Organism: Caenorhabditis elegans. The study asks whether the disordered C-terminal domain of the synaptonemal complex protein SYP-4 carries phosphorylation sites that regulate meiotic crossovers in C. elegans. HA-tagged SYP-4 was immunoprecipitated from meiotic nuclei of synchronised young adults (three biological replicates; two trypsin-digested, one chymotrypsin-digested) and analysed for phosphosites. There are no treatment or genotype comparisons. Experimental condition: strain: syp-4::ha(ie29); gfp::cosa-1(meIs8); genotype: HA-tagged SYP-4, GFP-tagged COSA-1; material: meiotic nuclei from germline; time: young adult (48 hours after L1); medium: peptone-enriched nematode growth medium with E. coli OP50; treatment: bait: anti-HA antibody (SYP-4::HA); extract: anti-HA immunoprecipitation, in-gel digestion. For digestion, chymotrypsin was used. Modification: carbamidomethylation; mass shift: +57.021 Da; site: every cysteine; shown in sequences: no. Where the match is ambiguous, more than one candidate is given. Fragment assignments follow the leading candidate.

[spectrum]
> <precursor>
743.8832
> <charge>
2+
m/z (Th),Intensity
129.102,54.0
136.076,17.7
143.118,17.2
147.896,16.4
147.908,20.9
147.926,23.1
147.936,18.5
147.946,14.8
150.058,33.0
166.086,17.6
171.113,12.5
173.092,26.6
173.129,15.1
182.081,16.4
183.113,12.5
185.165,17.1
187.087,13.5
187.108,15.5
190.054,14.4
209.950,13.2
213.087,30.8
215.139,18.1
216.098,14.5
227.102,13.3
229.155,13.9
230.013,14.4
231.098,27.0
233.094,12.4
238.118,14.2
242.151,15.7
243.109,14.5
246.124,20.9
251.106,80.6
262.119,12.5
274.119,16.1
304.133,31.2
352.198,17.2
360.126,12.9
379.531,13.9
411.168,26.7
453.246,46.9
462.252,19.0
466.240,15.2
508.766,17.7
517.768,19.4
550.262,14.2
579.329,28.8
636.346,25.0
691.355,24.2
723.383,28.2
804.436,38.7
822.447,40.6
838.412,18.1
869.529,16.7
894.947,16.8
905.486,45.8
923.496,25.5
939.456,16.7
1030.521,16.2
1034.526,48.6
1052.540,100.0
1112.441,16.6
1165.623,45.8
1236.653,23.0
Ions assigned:
143.118: int GL-CO
150.058: y1+
171.113: int GL
173.092: int AT
187.108: int SV
213.087: int TE-H2O
215.139: b2+
231.098: int TE
233.094: y2-H2O+
251.106: y2+
304.133: y3-H2O+
352.198: b3+
453.246: b10-H2O++
462.252: b10++
466.240: b5+
517.768: b11-H2O++
579.329: b6+
636.346: b7+
723.383: b8+
804.436: b9-H2O+
822.447: b9+
905.486: b10-H2O+
923.496: b10+
1034.526: b11-H2O+
1052.540: b11+
1165.623: b12+
1236.653: b13+
Interpretation: ITHGGLGSVTELATM
Assignment confidence: 99%
Elemental formula: C63H107N17O22S | Precursor error: +1.4 ppm | Share of listed intensity explained: 57% | Bond coverage: 12 of 14 | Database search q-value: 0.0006 | Protein: UDP-glucuronosyltransferase (ugt-23, Q93242) | Location: 373-387 | Protein's organism: Caenorhabditis elegans | Precursor neutral mass: 1485.752 Da | Order not fixed by the main ion series: I1-T2